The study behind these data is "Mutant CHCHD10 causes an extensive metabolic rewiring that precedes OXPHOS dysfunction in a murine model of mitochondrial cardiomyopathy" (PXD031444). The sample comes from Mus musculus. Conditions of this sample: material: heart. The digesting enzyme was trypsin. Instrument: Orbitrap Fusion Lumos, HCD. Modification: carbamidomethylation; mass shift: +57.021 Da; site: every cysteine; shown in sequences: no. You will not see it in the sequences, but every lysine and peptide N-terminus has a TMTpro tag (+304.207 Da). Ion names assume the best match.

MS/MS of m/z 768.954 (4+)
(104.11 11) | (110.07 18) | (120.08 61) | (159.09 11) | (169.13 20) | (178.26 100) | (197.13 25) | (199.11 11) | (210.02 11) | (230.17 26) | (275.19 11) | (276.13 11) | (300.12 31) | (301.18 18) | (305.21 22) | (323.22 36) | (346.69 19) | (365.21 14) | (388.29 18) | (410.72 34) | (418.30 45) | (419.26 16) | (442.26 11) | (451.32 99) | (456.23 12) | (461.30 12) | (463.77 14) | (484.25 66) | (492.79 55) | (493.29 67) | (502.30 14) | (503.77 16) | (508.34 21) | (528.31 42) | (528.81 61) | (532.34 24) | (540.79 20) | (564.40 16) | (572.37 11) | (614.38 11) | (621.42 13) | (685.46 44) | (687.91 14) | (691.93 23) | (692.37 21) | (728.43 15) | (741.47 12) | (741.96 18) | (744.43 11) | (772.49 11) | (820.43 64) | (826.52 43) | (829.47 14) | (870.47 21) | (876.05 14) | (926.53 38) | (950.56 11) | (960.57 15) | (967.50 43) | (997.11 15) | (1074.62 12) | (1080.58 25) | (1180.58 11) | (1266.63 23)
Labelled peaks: F immonium 120.08 | intact tag 305.21 | b1 419.26 | y1 451.32 | b2 532.34 | y2 564.40 | y6^2 691.93 | b3 692.37 | y7^2 741.47 | y7^2 13C 741.96 | b4 820.43 | y9^2 826.52 | y10^2 876.05 | y5 950.56 | b5 967.50 | y12^2 997.11 | b6 1080.58
Sequence: NICQFLLEVGIVKEEQLK (confidence 99%)
PTMs: only the fixed ones
Elemental formula: C121[13C]21H237N27[15N]6O38S
Calculated mass: 3071.7875 Da
Matched intensity: 31%
Protein: Eukaryotic translation initiation factor 1b (Eif1b, Q9CXU9)
Location: 92-109
Taxon: Mus musculus
Observed mass: 3071.787 Da